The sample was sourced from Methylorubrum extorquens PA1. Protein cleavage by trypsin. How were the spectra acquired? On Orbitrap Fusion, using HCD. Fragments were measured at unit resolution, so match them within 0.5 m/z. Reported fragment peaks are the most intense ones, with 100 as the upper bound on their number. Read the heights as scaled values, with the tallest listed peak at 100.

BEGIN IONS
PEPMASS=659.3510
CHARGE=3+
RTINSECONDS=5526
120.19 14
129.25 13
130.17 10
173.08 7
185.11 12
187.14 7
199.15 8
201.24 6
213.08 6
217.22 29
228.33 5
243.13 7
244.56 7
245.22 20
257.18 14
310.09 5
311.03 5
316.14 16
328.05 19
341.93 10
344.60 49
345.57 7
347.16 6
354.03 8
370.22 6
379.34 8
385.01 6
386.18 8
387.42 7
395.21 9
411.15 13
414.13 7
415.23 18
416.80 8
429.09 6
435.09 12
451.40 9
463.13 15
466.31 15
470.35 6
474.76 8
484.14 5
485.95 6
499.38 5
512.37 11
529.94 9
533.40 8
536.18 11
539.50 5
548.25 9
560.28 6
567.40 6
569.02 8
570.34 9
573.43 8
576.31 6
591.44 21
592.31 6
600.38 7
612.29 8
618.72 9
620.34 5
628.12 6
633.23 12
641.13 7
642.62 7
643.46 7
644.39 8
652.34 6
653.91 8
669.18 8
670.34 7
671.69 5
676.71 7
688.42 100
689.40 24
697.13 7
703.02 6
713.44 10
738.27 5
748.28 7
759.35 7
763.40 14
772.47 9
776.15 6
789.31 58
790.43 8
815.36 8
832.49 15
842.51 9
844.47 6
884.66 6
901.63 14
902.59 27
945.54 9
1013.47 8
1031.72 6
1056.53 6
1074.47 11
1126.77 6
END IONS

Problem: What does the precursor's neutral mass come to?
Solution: Take the m/z, subtract 1.00728, multiply what remains by 3, and you get 1975.031 Da.

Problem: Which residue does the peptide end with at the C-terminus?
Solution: Lysine [K].

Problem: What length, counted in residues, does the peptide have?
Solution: Residues: 19.

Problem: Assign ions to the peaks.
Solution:
* 120.19 = immonium F
* 217.22 = a2
* 245.22 = b2
* 316.14 = b3
* 344.60 = y7²⁺
* 395.21 = y8²⁺
* 463.13 = y4 or b4
* 576.31 = b5
* 591.44 = y6
* 592.31 = y6 iso1
* 633.23 = b6
* 688.42 = y7
* 689.40 = y7 iso1
* 772.47 = y8-NH3
* 789.31 = y8
* 790.43 = y8 iso1
* 815.36 = b8-NH3
* 832.49 = b8
* 902.59 = y9
* 945.54 = b9
* 1031.72 = y10
* 1074.47 = b10

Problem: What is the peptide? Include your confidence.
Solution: MLAFLGAQLELTPGAQGMK
Certainty: high